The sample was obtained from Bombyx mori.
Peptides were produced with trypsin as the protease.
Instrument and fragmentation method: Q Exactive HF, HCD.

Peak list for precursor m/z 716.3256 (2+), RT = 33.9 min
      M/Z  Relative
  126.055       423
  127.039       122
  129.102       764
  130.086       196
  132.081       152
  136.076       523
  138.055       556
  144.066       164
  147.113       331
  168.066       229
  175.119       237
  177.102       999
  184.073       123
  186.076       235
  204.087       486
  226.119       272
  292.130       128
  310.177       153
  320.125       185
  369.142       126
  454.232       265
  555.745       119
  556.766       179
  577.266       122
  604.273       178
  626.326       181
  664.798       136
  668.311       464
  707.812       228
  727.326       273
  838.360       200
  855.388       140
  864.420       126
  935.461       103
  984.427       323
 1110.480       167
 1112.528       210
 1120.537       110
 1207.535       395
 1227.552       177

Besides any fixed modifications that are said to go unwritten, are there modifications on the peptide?
Yes. Modification entry: carbamidomethylation on the N-terminus.

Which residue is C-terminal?
The residue is lysine (K).

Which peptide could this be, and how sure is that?
(cam)-FDKEQGTDGSYK
Confidence in the match: good, 85%
Other possibilities: n/a

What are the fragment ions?
* 177.102 = a1
* 129.102 = y1-H2O
* 136.076 = Y immonium
* 147.113 = y1
* 984.427 = y9
* 727.326 = y7
* 454.232 = y4
* 707.812 = precursor-NH3^2
* 1112.528 = y10
* 838.360 = y8-NH3
* 130.086 = y1-NH3
* 320.125 = b2
* 556.766 = y10^2
* 1227.552 = y11
* 310.177 = y2
* 855.388 = y8
* 292.130 = a2
* 577.266 = b4

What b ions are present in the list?
b2 and b4.

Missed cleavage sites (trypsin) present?
It contains 1, located after K3.

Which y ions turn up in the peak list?
y1, y2, y4, y7, y8, y9, y10 and y11.